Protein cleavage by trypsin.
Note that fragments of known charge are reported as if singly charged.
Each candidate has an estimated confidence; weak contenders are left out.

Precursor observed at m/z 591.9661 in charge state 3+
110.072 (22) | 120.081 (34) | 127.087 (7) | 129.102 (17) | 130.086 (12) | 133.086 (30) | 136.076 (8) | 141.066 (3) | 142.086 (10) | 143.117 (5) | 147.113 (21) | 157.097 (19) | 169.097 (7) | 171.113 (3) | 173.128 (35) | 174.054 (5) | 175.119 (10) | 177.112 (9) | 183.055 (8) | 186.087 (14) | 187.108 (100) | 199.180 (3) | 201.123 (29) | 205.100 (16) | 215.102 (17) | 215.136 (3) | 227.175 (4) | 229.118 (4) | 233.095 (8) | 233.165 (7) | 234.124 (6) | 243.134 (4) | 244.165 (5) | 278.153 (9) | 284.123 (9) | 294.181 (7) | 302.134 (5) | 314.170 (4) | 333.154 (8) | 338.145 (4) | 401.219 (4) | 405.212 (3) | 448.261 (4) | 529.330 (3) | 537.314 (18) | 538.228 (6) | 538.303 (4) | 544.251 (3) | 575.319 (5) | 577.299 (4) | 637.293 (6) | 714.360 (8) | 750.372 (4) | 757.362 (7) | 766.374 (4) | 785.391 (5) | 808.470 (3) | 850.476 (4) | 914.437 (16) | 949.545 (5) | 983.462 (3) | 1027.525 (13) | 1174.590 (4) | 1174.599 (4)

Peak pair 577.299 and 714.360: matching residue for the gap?
The difference is 137.061, which corresponds to histidine (H), residue mass 137.059.

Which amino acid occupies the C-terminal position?
Lysine, written K.

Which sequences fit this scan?
DVSIANFIEAHEAVMK 99%

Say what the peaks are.
147.113  y1
278.153  y2
448.261  y4
577.299  y5
714.360  y6
785.391  y7
914.437  y8
1027.525  y9
1174.590  y10
215.102  b2
302.134  b3
129.102  y1-18
130.086  y1-17
284.123  b3-18
187.108  a2
143.117  int(AV-28)
171.113  int(AV)
173.128  int(SI-28)
186.087  int(AN)
201.123  int(SI)
243.134  int(IE)
314.170  int(IEA)
333.154  int(ANF)
338.145  int(EAH)
110.072  imm H
120.081  imm F

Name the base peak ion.
The ion a2 accounts for m/z 187.108: the first 2 residues (DV), charge 1+, minus CO.

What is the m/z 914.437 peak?
The signal at m/z 914.437 is annotated y8: the last 8 residues (EAHEAVMK), charge 1+.